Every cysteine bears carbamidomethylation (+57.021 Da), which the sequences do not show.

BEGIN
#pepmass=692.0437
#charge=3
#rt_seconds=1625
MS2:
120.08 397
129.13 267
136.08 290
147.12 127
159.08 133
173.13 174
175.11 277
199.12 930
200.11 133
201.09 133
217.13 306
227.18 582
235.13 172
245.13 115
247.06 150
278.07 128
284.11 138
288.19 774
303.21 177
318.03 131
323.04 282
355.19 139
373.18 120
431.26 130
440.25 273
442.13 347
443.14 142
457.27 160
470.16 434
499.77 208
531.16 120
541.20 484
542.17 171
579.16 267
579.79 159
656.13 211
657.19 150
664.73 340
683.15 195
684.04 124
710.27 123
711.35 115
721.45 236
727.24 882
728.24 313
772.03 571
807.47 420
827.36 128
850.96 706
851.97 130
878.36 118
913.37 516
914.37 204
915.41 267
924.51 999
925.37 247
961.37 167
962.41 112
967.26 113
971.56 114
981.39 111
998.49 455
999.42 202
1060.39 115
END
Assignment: LLFSATLSQDPEKLQDLR (0.99)
PTMs: none; Molecular formula: C92H152N24O30; Calculated mass: 2073.1106 Da; Precursor error: -0.6 ppm; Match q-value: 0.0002; Species: Drosophila melanogaster; Precursor neutral mass: 2073.109 Da
Fragment ions:
m/z 120.08: imm F
m/z 175.11: y1
m/z 199.12: a2
m/z 227.18: b2
m/z 288.19: y2
m/z 499.77: y8++
m/z 531.16: y4
m/z 664.73: y11++
m/z 721.45: y12++
m/z 772.03: y13++
m/z 807.47: y14++
m/z 850.96: y15++
m/z 924.51: y16++
m/z 998.49: y8
m/z 999.42: y8 iso1

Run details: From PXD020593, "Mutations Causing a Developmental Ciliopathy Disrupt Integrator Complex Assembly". Species in the dataset: Drosophila melanogaster and Homo sapiens. enzyme=trypsin. The mass spectrometer used for acquisition was Orbitrap Fusion. MS2 resolution: low (0.5 m/z tolerance).